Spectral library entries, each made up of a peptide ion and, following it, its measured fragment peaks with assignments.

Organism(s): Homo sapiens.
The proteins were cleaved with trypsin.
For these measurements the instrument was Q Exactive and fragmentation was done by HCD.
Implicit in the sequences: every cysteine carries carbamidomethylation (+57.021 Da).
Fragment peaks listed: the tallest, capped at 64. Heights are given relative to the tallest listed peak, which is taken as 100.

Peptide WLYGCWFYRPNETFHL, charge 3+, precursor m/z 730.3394
110.071 100 imm H
115.050 4
120.081 28 imm F
129.102 6
130.065 31
132.081 18
133.043 12 imm C(cam)
136.076 37 imm Y
141.102 3
144.081 8
147.112 3
156.076 5
158.092 4
159.092 73 imm W
170.060 22
175.119 8
187.087 16
198.127 3
200.143 22
210.127 3
212.102 5 internal PN
218.058 3 internal GC
223.155 5
225.820 6
225.851 6
227.154 10
238.120 3
248.105 3
249.158 4
251.150 8 y2-H2O
255.149 40
269.161 29 y2
272.175 78 a2
283.144 9
285.134 4 internal FH
300.170 38 b2
319.121 4
341.143 3 internal PNE
381.122 8 internal YGC
416.230 3 y3
418.209 3
463.233 5 b3
507.260 3 y8^2+
630.953 4
662.321 5 y10^2+
724.665 18 precursor-NH3^3+
724.998 27 precursor-NH3^3+ isotope
755.367 4 y11^2+
755.857 5
835.376 5 y12^2+
857.407 5 y7
863.892 21 y13^2+
865.882 3
890.402 3
945.424 80 y14^2+
1001.965 11 y15^2+
1002.954 8
1033.420 4
1430.624 4
1458.619 3
1593.676 5
1594.689 5
1621.671 3
1622.688 5
Estimated confidence: high, 99%